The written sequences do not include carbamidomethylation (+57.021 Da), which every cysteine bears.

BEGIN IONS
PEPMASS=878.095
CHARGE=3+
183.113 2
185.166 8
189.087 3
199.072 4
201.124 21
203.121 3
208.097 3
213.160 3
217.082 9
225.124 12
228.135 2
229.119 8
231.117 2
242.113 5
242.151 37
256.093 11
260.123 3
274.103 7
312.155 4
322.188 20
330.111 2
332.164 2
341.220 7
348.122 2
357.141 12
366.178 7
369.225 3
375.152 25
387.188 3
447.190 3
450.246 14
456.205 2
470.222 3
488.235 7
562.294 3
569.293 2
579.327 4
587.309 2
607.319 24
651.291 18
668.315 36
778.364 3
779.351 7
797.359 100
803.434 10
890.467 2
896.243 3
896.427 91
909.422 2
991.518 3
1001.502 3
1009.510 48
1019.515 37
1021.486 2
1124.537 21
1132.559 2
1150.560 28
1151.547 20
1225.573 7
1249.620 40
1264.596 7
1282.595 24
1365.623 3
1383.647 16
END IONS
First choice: LQVEHPVSEMVTGTDLVEW(diox)QFR (confidence 90%)
Modified residues: dioxidation on W19
Chemical formula: C116H178N30O38S
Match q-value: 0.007
Precursor neutral mass: 2631.263 Da
Ion assignments: {"183.11": "VT-H2O internal", "185.17": "LV-CO internal", "189.09": "SE-CO internal", "199.07": "SE-H2O internal", "201.12": "VT internal", "203.12": "MV-CO internal", "213.16": "LV internal", "217.08": "SE internal", "225.12": "b(2)-NH3", "228.14": "QV internal", "229.12": "VE internal", "231.12": "MV internal", "242.11": "TGT-H2O internal", "242.15": "b(2)", "256.09": "GTD-H2O internal", "260.12": "TGT internal", "274.10": "GTD internal", "322.19": "y(2)", "330.11": "SEM-H2O internal", "332.16": "MVT internal", "341.22": "b(3)", "348.12": "SEM internal", "366.18": "VEH internal", "375.15": "TGTD internal", "387.19": "GTDL internal", "447.19": "VEW(diox) internal", "450.25": "y(3)", "579.33": "a(5)", "607.32": "b(5)", "651.29": "y(4)-NH3", "668.32": "y(4)", "779.35": "y(5)-H2O", "797.36": "y(5)", "803.43": "b(7)", "890.47": "b(8)", "896.43": "y(6)", "991.52": "a(9)", "1001.50": "b(9)-H2O", "1009.51": "y(7)", "1019.52": "b(9)", "1124.54": "y(8)", "1132.56": "b(10)-H2O", "1150.56": "b(10)", "1225.57": "y(9)", "1249.62": "b(11)", "1264.60": "y(10)-H2O", "1282.60": "y(10)", "1365.62": "y(11)-H2O", "1383.65": "y(11)"}

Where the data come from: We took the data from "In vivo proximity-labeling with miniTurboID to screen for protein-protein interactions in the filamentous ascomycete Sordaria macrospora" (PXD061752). Sample organism: Sordaria macrospora. The sample: material: mycelium, biotin affinity-enriched proteins; medium: Biomalt maize medium. Cleavage enzyme: trypsin. These spectra were measured on Q Exactive HF. These are deconvoluted peaks, so an ion of higher charge, the precursor included, can appear at its 1+ m/z.